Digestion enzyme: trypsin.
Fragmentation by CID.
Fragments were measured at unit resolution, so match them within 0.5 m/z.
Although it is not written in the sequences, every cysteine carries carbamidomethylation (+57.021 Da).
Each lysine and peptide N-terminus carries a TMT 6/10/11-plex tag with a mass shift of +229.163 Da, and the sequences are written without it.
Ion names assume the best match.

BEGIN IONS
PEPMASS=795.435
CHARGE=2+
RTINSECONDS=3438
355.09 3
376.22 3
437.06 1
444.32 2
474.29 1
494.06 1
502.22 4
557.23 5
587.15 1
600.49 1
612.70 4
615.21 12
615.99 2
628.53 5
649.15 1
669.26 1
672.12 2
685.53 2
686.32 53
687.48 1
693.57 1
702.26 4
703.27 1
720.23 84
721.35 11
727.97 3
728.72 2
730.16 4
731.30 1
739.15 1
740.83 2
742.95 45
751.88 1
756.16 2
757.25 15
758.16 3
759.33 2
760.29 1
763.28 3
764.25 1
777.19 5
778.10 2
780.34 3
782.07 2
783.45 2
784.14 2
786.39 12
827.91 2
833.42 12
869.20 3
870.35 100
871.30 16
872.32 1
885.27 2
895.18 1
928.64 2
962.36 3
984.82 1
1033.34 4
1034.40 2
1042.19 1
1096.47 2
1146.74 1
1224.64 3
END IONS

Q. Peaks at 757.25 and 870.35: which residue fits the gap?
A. Spacing 113.10 -> leucine or isoleucine (L/I), residue mass 113.08.

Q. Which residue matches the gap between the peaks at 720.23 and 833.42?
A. The gap equals 113.19 and corresponds to leucine or isoleucine (L/I), which has a residue mass of 113.08.

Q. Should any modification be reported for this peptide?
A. No modification to report.

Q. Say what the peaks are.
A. 557.23 -> b3+; 702.26 -> y6-H2O+; 720.23 -> y6+; 721.35 -> y6+ M+1; 757.25 -> b5+; 758.16 -> b5+ M+1; 786.39 -> prec-H2O++; 833.42 -> y7+; 870.35 -> b6+; 871.30 -> b6+ M+1; 962.36 -> y8+; 1033.34 -> y9+; 1034.40 -> y9+ M+1; 1096.47 -> b8+; 1224.64 -> b9+

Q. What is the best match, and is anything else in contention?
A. DVLAEIPEQFLS [firm, 99%]

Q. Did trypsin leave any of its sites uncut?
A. The peptide contains none.

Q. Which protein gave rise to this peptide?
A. Copine-8 (CPNE8, Q86YQ8), residues 526 to 537.

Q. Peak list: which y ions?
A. y6, y7, y8 and y9.

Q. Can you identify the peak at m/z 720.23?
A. m/z 720.23 corresponds to y6+, i.e. the last 6 residues (PEQFLS), charge 1+.